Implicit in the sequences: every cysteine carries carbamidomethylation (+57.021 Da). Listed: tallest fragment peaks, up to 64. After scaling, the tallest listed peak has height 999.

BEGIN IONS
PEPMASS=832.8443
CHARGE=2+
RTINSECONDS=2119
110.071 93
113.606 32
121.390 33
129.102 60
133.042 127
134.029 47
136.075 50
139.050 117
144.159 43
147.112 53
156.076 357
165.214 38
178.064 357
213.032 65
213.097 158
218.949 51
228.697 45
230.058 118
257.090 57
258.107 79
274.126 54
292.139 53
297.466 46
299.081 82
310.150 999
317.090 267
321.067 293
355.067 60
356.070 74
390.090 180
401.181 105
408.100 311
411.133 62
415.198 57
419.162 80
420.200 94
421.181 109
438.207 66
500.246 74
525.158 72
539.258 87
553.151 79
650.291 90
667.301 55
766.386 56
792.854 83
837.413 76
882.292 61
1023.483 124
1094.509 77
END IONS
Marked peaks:
110.07: immonium H
133.04: a1
136.08: immonium Y
156.08: y1
213.10: y2
258.11: int. AGE
292.14: y3-H2O
310.15: y3
321.07: b2
390.09: b3-H2O
408.10: b3
411.13: int. CSY
420.20: y4-H2O
421.18: y4-NH3
438.21: y4
539.26: y5
553.15: b4-H2O
650.29: y6-NH3
766.39: y7
837.41: y8
1023.48: y10
1094.51: y11
Candidate: CCSYAGEAVQTQPGH (0.99)
Mods: only the fixed ones | Calculated monoisotopic mass: 1663.6719 Da | Mass error: +1.3 ppm | Share of listed intensity explained: 61% | Bonds covered: 11 of 14 | Precursor neutral mass: 1663.674 Da | Stretches of unproven order: G6-E7, V9-Q10

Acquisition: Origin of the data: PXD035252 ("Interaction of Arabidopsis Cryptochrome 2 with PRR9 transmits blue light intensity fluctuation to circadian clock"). Origin (species): Arabidopsis thaliana. Conditions of this sample: genotype: PRR9:PRR9-GFP transgenic; material: seedlings; treatment: blue light 40 µmol m-2 s-1; time: 5 h blue light from ZT0 (ZT5); medium: MS medium with 3% sucrose; extract: GFP-Trap immunoprecipitation of PRR9-GFP, on-bead trypsin digest. Digestion of the proteins employed trypsin. The fragmentation method was HCD, and the measurements were made on Orbitrap Fusion Lumos.